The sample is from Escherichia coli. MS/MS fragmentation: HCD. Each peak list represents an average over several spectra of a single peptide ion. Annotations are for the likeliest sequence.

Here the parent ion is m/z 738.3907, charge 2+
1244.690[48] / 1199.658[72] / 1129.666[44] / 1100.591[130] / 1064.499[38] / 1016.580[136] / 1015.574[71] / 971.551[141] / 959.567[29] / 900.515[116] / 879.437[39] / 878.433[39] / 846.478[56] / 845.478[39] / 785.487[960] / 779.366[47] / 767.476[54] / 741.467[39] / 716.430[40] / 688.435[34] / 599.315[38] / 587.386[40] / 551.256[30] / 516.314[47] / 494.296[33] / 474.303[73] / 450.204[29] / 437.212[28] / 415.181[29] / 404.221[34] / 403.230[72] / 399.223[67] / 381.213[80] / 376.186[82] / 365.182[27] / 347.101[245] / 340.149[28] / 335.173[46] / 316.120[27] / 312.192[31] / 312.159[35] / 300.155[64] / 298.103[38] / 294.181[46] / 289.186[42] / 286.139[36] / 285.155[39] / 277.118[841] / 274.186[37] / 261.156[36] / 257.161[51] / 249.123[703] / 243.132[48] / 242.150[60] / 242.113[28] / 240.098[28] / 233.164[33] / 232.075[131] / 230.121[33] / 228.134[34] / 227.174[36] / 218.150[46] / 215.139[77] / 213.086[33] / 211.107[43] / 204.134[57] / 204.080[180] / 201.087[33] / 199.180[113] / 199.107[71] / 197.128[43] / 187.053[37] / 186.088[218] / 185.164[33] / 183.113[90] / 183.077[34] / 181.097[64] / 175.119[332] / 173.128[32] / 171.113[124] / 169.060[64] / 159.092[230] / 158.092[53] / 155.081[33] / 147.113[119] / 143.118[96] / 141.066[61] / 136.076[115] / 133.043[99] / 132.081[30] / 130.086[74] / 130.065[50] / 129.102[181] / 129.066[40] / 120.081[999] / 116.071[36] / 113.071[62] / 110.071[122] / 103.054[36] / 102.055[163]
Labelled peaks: 175.119 -> y1 +R; 274.186 -> y2 +V; 474.303 -> y4 +SI; 587.386 -> y5 +L; 688.435 -> y6 +T; 785.487 -> y7 +P; 900.515 -> y8 +D; 971.551 -> y9 +A; 1100.591 -> y10 +E; 1199.658 -> y11 +V; 277.118 -> b2 +FE; 376.186 -> b3 +V; 158.092 -> y1-NH3; 257.161 -> y2-NH3; 767.476 -> y7-H2O; 249.123 -> a2; 171.113 -> PT-CO internal; 181.097 -> PT-H2O internal; 183.077 -> EA-H2O internal; 197.128 -> TL-H2O internal; 199.107 -> PT internal; 201.087 -> EA internal; 213.086 -> DP internal; 215.139 -> TL internal; 294.181 -> PTL-H2O internal; 300.155 -> VEA internal; 312.192 -> PTL internal; 399.223 -> PTLS internal; 415.181 -> VEAD internal; 102.055 -> immonium E; 120.081 -> immonium F
Match: FEVEADPTLSIVR (99%)
Elemental formula: C66H106N16O22
Calculated monoisotopic mass: 1474.7668 Da
Protein match: Bifunctional aldehyde-alcohol dehydrogenase AdhE (adhE, P0A9Q7)